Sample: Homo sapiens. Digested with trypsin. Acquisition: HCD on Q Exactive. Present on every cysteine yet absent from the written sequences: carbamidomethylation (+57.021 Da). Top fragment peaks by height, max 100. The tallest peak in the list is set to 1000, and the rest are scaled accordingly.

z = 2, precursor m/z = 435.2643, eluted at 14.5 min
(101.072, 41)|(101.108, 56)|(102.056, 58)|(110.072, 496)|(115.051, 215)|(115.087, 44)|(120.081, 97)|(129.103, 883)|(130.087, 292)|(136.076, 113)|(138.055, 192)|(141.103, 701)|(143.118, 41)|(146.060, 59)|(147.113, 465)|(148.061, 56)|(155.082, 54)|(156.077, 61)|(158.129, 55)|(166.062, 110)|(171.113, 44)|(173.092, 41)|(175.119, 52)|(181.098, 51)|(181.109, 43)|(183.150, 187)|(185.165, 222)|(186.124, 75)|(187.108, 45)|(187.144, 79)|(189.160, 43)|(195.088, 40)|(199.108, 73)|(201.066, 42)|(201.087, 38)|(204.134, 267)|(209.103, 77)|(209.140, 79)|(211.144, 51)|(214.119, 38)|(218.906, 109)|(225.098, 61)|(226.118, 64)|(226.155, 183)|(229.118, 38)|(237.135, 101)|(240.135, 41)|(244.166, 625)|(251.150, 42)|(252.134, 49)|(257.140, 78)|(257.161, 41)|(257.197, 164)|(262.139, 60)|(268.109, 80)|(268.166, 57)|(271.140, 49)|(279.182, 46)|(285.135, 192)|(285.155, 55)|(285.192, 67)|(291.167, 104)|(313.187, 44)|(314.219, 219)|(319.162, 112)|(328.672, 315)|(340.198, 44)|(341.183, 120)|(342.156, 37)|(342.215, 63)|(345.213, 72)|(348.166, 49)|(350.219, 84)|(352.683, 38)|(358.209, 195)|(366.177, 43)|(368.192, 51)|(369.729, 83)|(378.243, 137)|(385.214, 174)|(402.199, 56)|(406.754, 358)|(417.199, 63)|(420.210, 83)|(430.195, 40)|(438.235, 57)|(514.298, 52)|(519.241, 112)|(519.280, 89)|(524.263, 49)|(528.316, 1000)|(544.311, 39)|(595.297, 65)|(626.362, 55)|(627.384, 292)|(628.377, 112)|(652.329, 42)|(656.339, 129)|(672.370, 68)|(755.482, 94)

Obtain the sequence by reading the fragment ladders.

A precursor at m/z 435.2643 with charge 2+ means a neutral mass of 868.514 Da.

Take water plus a proton (19.018) as the start and read the y series from the C-terminus:
y1 147.113: +128.095 = K
y2 244.166: +97.053 = P
y3 358.209: +114.043 = N
y5 528.316: +170.107 = a gap consistent with A + V, or G + L/I
y6 627.384: +99.068 = V
Step from the final y ion to the whole peptide (MH+): 242.14 = a gap consistent with E + L/I, or K + N

Reading from the N-terminal end, the b series starts at a proton (1.007):
b 342.215: +341.208 = residues left unassigned
b 626.362: +284.147 = a gap consistent with F + H, or Q + R
From the last b ion up to MH+ less water: 225.15 = a gap consistent with K + P

Result: <242.14>V<170.107>NPK, incomplete where a mass is shown.

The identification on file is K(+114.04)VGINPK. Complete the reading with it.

K(+114.04) weighs 242.138, for the gap of 242.14.
GI weighs 170.106, for the gap of 170.107.
Whole peptide: calculated 868.513 Da, measured 868.514.

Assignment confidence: confident, 99%
What each peak is: 101.108: immonium K, 129.103: y1-H2O, 130.087: y1-NH3, 147.113: y1, 226.155: y2-H2O, 244.166: y2, 285.155: int GIN, 314.219: a2, 340.198: y3-H2O, 341.183: y3-NH3, 342.215: b2, 358.209: y3, 528.316: y5, 626.362: b5, 627.384: y6